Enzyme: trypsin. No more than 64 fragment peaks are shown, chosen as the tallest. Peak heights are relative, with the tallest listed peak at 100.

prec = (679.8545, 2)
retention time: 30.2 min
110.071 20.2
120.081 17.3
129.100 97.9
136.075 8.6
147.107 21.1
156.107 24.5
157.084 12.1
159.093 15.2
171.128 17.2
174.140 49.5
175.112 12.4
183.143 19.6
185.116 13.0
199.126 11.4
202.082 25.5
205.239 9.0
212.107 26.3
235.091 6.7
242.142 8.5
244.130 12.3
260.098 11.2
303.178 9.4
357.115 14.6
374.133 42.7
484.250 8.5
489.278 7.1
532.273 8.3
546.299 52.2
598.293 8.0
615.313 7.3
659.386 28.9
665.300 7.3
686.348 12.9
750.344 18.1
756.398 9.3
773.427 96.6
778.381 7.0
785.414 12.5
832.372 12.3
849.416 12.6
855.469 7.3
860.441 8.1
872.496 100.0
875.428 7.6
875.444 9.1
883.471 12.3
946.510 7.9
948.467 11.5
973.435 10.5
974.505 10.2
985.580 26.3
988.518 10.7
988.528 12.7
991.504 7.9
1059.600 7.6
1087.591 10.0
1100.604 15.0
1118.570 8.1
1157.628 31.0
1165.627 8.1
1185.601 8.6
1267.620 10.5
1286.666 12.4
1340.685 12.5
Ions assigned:
m/z 303.178: y(3) +AGR
m/z 489.278: y(5) +SV
m/z 546.299: y(6) +G
m/z 659.386: y(7) +L
m/z 773.427: y(8) +N
m/z 872.496: y(9) +V
m/z 985.580: y(10) +I
m/z 1100.604: y(11) +D
m/z 1157.628: y(12) +G
m/z 202.082: b(2) +NS
m/z 374.133: b(4) +GD
m/z 756.398: y(8)-NH3
m/z 855.469: y(9)-NH3
m/z 244.130: int(GSV)
Candidates, best first:
* NSGDIVNLGSVAGR (99%)
PTMs: none
Molecular formula: C55H95N19O21
Backbone bonds with an ion: 9 of 13
Order not fixed by the main ion series: N1-S2, S10-V11, A12-R14